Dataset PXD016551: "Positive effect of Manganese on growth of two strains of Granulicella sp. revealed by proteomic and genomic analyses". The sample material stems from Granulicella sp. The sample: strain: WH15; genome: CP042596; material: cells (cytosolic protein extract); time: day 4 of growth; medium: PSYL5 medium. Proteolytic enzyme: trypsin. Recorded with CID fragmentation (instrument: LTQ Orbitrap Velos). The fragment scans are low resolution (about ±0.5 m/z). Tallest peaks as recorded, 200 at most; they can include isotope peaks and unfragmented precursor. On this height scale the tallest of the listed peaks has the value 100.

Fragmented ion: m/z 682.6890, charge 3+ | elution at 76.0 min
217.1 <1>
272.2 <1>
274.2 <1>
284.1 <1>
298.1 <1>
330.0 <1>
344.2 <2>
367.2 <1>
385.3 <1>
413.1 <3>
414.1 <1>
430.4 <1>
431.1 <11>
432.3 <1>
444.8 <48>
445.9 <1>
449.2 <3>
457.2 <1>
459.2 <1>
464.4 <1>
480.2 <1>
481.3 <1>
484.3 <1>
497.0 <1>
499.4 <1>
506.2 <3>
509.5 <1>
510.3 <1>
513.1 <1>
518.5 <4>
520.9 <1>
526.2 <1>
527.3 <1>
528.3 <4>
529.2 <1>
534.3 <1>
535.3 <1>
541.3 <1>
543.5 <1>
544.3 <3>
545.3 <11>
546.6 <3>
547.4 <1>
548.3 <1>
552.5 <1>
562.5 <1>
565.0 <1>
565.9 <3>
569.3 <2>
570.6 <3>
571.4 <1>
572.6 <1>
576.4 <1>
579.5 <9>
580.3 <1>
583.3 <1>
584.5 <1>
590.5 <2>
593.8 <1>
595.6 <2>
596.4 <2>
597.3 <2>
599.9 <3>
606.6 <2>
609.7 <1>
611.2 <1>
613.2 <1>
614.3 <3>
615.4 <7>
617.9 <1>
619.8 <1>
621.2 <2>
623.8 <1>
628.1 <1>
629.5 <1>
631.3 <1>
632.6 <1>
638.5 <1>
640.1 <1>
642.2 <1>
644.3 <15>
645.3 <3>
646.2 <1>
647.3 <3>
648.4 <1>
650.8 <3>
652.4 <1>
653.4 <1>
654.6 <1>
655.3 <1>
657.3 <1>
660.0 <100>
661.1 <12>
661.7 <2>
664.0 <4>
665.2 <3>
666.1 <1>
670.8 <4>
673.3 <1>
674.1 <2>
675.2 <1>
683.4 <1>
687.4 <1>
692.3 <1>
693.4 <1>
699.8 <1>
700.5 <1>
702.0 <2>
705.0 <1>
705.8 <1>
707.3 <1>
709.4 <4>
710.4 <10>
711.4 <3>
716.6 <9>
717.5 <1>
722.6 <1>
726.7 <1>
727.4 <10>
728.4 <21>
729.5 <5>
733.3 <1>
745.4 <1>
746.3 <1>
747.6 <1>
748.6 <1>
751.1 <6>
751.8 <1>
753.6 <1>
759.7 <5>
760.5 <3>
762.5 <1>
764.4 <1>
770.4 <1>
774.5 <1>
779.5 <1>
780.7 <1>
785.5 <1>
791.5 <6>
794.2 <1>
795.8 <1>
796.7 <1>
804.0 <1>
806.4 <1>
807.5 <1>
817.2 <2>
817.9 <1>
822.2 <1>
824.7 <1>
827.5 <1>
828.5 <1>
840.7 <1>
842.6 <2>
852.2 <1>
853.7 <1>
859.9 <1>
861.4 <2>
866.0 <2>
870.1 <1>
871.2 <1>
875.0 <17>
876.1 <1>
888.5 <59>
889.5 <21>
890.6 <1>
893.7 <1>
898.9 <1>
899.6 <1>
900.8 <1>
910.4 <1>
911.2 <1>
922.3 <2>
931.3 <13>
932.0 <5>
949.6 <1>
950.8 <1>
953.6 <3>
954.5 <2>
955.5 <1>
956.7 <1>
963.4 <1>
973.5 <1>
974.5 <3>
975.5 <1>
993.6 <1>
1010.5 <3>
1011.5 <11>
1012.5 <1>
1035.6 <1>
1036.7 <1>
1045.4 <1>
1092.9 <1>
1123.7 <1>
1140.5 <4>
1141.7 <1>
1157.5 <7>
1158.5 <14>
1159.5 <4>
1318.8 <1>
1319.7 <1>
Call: AILN(deam)DSLPEGMPYVN(deam)GLLK (strong)
Formula: C92H148N20O30S; Cleavages seen: 7 of 18; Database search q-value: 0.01; Protein: DNA-directed RNA polymerase subunit beta' (rpoC, A0A4Q0T5L3); Residues: 589-607; Observed mass: 2045.045 Da; Residues the ladder does not order: A1-I2, N4-S6, P8-G10, M11-Y13, N15-K19
Peak assignments: 506.2 = b10²⁺; 518.5 = y9²⁺; 545.3 = y5; 597.3 = b6-H2O; 615.4 = b6; 644.3 = y6; 645.3 = y6 M+1; 650.8 = y12-H2O²⁺; 660.0 = y12²⁺; 710.4 = b7-H2O; 716.6 = y13²⁺; 728.4 = b7; 729.5 = b7 M+1; 875.0 = y16²⁺; 931.3 = y17²⁺; 1011.5 = b10; 1012.5 = b10 M+1